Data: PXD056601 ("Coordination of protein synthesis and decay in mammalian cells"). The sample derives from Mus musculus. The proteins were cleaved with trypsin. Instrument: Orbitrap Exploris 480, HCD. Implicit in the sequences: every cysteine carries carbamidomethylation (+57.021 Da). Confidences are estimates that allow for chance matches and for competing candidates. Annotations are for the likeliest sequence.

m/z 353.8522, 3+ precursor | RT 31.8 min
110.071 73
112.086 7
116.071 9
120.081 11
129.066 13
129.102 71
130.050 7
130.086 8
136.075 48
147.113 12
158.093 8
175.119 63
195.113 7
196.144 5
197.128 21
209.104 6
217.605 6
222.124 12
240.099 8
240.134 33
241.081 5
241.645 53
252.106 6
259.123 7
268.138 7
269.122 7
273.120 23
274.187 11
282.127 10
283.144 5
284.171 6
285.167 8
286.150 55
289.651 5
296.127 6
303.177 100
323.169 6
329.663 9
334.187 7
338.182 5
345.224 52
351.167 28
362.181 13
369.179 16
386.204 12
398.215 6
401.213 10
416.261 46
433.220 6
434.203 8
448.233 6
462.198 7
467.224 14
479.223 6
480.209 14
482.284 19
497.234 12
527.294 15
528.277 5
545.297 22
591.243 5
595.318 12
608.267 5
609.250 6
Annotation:
112.086  imm(R-NH3)
158.093  y1-NH3
175.119  y1
240.134  b2-H2O
268.138  y6+++
285.167  y2-H2O
286.150  y2-NH3
303.177  y2
369.179  b3-H2O
386.204  internal-KEQ
416.261  y3
497.234  b4-H2O
527.294  y4-H2O
528.277  y4-NH3
545.297  y4
Plausible peptides:
  EKEQELQR: 95%
PTMs: none; Chemical formula: C43H74N14O17; Precursor error: -0.8 ppm; Bonds covered: 5 of 7; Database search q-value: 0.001; Organism: Mus musculus; Order not shown by the fragments: E1-K2, E3-Q4